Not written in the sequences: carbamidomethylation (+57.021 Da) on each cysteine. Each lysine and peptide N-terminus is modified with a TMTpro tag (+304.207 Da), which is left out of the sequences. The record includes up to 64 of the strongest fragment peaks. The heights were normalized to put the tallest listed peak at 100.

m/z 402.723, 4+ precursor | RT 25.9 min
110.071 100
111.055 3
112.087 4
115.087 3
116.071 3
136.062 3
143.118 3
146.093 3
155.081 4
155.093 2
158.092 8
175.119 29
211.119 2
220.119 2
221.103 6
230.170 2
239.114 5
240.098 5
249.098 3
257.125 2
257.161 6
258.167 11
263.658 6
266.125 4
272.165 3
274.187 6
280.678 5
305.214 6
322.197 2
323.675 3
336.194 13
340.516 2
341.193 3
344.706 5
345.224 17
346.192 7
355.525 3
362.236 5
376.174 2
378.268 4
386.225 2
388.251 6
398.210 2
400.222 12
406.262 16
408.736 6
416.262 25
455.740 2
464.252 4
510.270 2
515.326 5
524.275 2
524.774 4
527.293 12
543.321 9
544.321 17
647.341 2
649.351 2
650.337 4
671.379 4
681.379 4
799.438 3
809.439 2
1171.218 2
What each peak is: 110.07 immonium H, 175.12 y1, 416.26 y4, 544.32 y5, 345.22 y3, 406.26 b1, 336.19 b3²⁺, 400.22 b4²⁺, 527.29 y5-NH3, 543.32 b2, 158.09 y1-NH3, 305.21 tag ion, 257.16 y2-NH3, 274.19 y2, 515.33 a2, 464.25 b5²⁺, 681.38 y6, 266.13 internal HQ, 112.09 immonium R-NH3, 671.38 b3, 378.27 a1, 272.17 b2²⁺, 341.19 y6²⁺, 355.53 b6³⁺, 799.44 b4, 257.13 internal QQ, 455.74 b5-NH3²⁺, 809.44 y7, 398.21 b7³⁺
Call: THQQQHQAAVR
Est. probability: 99%
Mods: only the fixed ones
Chemical formula: C61[13C]7H111N23[15N]2O20
Matched intensity: 71%
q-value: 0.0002
Source protein: Zinc finger protein 574 (ZNF574, Q6ZN55)
Observed mass: 1606.863 Da

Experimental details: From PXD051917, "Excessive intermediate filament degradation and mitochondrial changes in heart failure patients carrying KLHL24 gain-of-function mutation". The analysed material came from Homo sapiens. The enzyme used for digestion was trypsin. These are HCD spectra acquired on Orbitrap Exploris 480.